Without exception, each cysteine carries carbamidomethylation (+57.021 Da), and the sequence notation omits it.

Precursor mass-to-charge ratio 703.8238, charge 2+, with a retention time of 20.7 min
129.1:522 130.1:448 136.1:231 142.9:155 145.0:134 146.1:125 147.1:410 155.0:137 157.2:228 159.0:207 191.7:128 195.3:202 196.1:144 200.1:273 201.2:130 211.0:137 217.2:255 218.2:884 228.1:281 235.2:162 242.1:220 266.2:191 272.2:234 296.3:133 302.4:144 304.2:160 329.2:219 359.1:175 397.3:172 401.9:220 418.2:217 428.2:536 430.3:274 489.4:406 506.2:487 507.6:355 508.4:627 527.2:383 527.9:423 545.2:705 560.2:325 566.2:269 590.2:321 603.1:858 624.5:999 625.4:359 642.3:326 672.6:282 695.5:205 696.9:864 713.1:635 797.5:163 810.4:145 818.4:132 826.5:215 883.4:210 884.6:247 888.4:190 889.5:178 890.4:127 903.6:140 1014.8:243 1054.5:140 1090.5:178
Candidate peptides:
1. TGMSM(ox)GEHAAVTAK	very likely, 85%
2. TGM(ox)SMGEHAAVTAK	long shot, 15%
Monoisotopic mass: 1405.6330 Da
Precursor error: +0.0 ppm
Explained intensity: 23%
Backbone bonds with an ion: 8 of 13
From protein: 3-ketoacyl-CoA thiolase (MSMEG_0373, A0QPE8)
Residues: 173-186
Species: Mycolicibacterium smegmatis
Residues whose order the peaks leave open: T1-G2, M3-M5, E7-H8, V11-T12
Identified fragments (best match):
129.1	y1-H2O
147.1	y1
159.0	b2
200.1	y2-H2O
218.2	y2
359.1	b4-H2O
418.2	y4
489.4	y5
506.2	b5-H2O
560.2	y6
826.5	y8
883.4	y9

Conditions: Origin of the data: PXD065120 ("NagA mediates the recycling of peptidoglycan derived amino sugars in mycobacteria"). The sample was prepared from Mycolicibacterium smegmatis. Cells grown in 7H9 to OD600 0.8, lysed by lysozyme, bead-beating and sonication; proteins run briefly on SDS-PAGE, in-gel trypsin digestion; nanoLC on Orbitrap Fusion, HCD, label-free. Sample details: material: whole cells; medium: Middlebrook 7H9; time: mid-exponential phase (OD600 0.8); genotype: wild type. The digesting enzyme was trypsin. Instrument = Orbitrap Fusion. Fragment m/z values are accurate only to about 0.5.